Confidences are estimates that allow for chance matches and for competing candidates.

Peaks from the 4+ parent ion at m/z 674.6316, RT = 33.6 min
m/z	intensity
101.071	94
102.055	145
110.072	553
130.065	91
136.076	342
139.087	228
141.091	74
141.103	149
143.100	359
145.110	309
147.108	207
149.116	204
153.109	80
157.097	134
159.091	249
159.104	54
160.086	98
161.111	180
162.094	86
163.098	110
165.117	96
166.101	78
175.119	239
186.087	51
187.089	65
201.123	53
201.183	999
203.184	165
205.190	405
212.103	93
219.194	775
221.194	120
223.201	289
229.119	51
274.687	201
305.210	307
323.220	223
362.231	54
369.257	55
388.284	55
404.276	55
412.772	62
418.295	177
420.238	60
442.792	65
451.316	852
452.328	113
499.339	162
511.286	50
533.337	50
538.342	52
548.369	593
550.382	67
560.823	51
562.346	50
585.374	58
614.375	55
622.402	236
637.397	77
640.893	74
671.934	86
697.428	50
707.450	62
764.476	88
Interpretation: (itraq8)-K(itraq8)FLVFVANFDENDPK(itraq8) (prob. 0.99)
Mods: an iTRAQ 8-plex tag on the N-terminus, an iTRAQ 8-plex tag on K1 and an iTRAQ 8-plex tag on K15 | Formula: C105[13C]21H195N28[15N]3O33 | Precursor mass error: -6.5 ppm | Share of listed intensity explained: 25% | Cleavages seen: 9 of 14 | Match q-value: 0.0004 | Measured neutral mass: 2694.497 Da
Marked peaks: {"102.055": "imm E", "274.687": "y(2)^2", "305.210": "cleaved tag", "369.257": "b(1)^2", "442.792": "b(2)^2", "451.316": "y(1)", "499.339": "b(3)^2", "548.369": "y(2)", "622.402": "b(5)^2", "671.934": "b(6)^2", "707.450": "b(7)^2", "764.476": "b(8)^2"}

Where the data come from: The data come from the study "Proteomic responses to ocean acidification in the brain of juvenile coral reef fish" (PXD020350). Species sampled: Acanthochromis polyacanthus. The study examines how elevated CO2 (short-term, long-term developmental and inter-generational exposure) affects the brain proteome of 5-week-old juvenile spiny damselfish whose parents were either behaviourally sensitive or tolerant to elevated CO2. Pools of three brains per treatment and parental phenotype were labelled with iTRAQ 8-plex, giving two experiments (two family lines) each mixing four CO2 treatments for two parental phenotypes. Experimental condition: material: whole brain; time: juvenile, 5 weeks old; extract: protein, tryptic peptides, SCX fractionated; mixed channels: control and elevated CO2 (short-term, long-term, inter-generational) for sensitive and tolerant parental phenotypes. The proteins were cleaved with trypsin. Analysis was carried out on Q Exactive HF.